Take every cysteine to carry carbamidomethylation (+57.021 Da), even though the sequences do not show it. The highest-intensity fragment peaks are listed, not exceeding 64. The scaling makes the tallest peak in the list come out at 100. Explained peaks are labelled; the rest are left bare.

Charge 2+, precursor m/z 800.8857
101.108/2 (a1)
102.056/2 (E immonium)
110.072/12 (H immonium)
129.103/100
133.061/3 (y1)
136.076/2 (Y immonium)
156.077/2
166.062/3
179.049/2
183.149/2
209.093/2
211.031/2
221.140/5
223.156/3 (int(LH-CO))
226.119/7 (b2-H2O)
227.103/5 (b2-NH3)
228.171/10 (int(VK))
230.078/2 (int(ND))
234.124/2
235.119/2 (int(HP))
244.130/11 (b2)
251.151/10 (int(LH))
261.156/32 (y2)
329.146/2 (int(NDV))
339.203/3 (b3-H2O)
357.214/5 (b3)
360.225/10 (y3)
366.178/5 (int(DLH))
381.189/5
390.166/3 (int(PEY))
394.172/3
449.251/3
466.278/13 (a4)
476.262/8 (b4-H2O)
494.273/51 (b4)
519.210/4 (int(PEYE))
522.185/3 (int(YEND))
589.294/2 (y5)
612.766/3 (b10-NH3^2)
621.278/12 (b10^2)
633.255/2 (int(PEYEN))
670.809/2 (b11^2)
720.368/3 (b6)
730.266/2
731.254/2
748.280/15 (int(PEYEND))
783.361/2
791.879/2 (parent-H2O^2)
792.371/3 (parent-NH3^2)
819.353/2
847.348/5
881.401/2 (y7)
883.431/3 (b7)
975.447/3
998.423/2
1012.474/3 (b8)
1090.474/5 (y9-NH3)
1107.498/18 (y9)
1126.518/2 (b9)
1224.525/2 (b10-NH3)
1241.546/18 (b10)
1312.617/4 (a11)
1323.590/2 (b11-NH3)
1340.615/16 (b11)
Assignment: KDLHPEYENDVKN, confident
PTMs: none
Chemical formula: C69H105N19O25
Calculated monoisotopic mass: 1599.7529 Da
Intensity explained: 69%
Precursor neutral mass: 1599.757 Da
Order not shown by the fragments: K1-D2, P5-E6

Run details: Species sampled: Macrostomum lignano. Recorded for this sample: strain: DV1; material: tail tissue; extract: deglycosylated. The peptides result from digestion with Lys-N. Mass spectrometer: Q Exactive. Fragmentation method: HCD.